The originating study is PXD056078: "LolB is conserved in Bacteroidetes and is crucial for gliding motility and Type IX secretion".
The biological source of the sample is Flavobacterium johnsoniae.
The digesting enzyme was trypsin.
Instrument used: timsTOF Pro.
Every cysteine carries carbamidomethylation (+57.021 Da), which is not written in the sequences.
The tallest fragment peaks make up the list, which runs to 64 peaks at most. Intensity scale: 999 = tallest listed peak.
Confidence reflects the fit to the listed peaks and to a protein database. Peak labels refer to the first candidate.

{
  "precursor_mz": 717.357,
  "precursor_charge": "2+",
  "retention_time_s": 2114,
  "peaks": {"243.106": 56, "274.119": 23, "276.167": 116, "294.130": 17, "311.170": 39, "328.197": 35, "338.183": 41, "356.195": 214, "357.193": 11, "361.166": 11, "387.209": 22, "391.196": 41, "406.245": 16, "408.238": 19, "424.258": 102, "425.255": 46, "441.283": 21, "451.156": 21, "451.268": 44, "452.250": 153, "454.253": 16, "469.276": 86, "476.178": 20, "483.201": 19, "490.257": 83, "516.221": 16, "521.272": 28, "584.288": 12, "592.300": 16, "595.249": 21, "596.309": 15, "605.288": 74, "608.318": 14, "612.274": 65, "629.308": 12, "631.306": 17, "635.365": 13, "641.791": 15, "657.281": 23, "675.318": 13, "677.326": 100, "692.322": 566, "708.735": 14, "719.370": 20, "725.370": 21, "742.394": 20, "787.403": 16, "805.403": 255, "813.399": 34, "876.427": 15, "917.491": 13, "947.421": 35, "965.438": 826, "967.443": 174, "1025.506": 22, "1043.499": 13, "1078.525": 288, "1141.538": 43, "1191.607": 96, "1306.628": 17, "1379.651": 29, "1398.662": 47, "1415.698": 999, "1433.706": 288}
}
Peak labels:
  276.167 y2
  391.196 y3
  490.257 y4
  605.288 y5
  692.322 y6
  805.403 y7
  965.438 y8
  1078.525 y9
  1191.607 y10
  596.309 y10 2+
  243.106 b2
  356.195 b3
  469.276 b4
  629.308 b5
  742.394 b6
  1043.499 b9
  787.403 y7-H2O
  947.421 y8-H2O
  338.183 b3-H2O
  451.268 b4-H2O
  452.250 b4-NH3
  612.274 b5-NH3
  725.370 b6-NH3
  1025.506 b9-H2O
  1141.538 b10-NH3
  328.197 a3
  441.283 a4
  1433.706 precursor
  387.209 int. LIC
  476.178 int. CISD
Top candidate: QNLICISDVDTR - confident
Modifications: only the fixed ones; Monoisotopic mass: 1432.6980 Da; Bond coverage: 9 of 11; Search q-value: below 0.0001; Protein: Carbamoyl phosphate synthase small chain (carA, A0A1M5L6Y3); Protein positions: 109-120; Protein's organism: Flavobacterium johnsoniae; Observed mass: 1432.699 Da